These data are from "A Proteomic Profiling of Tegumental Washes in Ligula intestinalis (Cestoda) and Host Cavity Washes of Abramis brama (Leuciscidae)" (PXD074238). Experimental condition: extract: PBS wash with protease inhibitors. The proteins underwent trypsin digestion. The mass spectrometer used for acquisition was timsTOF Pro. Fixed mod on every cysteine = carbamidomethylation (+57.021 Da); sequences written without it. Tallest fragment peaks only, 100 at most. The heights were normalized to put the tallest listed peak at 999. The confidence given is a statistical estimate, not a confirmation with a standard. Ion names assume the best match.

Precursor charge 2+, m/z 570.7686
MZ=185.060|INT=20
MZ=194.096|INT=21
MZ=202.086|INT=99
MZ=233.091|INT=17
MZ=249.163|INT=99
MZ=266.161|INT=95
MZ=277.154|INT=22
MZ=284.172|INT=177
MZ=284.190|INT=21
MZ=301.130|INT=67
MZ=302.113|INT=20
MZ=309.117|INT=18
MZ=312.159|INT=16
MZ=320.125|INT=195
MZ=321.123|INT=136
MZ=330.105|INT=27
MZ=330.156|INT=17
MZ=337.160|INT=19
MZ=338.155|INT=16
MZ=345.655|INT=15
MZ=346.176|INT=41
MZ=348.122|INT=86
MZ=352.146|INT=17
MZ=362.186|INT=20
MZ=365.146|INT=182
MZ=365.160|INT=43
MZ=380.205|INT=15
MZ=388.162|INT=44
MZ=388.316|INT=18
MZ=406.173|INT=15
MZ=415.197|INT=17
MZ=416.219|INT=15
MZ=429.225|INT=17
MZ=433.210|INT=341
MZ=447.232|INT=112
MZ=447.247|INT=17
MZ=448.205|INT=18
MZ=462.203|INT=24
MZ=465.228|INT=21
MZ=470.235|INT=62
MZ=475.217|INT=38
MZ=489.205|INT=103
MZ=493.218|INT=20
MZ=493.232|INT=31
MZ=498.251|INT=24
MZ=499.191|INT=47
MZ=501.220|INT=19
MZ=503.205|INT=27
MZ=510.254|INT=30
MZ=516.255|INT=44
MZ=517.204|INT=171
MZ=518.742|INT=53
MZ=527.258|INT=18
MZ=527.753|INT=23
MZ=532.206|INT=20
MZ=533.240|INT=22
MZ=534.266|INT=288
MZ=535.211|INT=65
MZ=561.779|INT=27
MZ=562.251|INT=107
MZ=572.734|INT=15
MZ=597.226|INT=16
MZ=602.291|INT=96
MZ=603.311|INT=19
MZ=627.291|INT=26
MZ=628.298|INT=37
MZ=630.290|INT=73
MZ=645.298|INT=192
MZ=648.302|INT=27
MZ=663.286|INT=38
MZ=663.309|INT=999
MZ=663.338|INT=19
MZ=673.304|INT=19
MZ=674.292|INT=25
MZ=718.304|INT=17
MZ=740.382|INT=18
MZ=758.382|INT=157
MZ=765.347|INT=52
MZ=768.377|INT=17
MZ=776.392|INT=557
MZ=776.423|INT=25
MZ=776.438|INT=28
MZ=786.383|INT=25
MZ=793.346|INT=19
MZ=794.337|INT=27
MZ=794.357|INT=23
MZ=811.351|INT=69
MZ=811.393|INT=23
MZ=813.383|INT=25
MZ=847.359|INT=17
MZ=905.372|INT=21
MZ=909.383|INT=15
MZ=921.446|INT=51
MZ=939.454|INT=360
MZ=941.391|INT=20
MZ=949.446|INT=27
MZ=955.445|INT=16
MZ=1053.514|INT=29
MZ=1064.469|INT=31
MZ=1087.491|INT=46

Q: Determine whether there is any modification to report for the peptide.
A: No modifications to list.

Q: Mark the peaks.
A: {"284.172": "y2", "447.232": "y3", "534.266": "y4", "663.309": "y5", "776.392": "y6", "939.454": "y7", "470.235": "y7 2+", "1053.514": "y8", "527.258": "y8 2+", "202.086": "b2", "365.146": "b3", "266.161": "y2-H2O", "429.225": "y3-H2O", "516.255": "y4-H2O", "645.298": "y5-H2O", "758.382": "y6-H2O", "921.446": "y7-H2O", "518.742": "y8-NH3 2+", "348.122": "b3-NH3", "489.205": "b8-NH3 2+", "562.251": "parent-NH3 2+", "277.154": "int(YI)", "301.130": "int(YH)", "388.162": "int(SYH)", "493.232": "int(YIES)", "517.204": "int(ESYH)"}

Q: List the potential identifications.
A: SNYIESYHK
Reliability: 99%
Also possible: -

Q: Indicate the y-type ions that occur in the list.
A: y2, y3, y4, y5, y6, y7 and y8.